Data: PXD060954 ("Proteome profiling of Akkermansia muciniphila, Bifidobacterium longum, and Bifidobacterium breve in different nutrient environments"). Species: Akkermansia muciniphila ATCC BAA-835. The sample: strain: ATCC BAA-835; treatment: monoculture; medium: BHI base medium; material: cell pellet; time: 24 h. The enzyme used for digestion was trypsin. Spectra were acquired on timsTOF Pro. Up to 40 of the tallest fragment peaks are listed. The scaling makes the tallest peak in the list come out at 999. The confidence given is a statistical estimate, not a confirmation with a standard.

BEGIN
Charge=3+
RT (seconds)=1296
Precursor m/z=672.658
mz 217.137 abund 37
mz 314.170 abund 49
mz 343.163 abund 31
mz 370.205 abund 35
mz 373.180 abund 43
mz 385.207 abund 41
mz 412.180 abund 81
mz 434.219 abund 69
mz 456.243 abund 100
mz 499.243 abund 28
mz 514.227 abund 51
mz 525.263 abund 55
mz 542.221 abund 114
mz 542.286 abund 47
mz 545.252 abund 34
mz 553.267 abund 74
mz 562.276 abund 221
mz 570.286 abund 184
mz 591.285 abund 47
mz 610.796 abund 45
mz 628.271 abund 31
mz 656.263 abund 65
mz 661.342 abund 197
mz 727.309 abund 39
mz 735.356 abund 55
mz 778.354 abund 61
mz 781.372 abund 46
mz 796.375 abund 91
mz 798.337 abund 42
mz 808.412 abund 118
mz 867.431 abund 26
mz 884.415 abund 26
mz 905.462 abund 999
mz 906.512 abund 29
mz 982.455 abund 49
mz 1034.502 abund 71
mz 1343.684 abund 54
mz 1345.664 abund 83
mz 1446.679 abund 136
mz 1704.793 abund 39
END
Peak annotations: 434.219 y3; 562.276 y4; 661.342 y5; 808.412 y6; 905.462 y7; 1034.502 y8; 610.796 y9^2; 1446.679 y11; 314.170 b3; 385.207 b4; 456.243 b5; 570.286 b6; 796.375 b8; 982.455 b9; 545.252 y4-NH3; 370.205 int(LAAN); 412.180 int(ANPE); 542.221 int(PEWE)
Leading candidate: AELAANPEWEPFVQMQR [secure, 99%]
Molecular formula: C90H134N24O27S | Calculated monoisotopic mass: 2014.9571 Da | Backbone bonds with an ion: 11 of 16 | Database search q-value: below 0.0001 | Organism: Akkermansia muciniphila | Order not shown by the fragments: A1-L3, P7-E8, M15-R17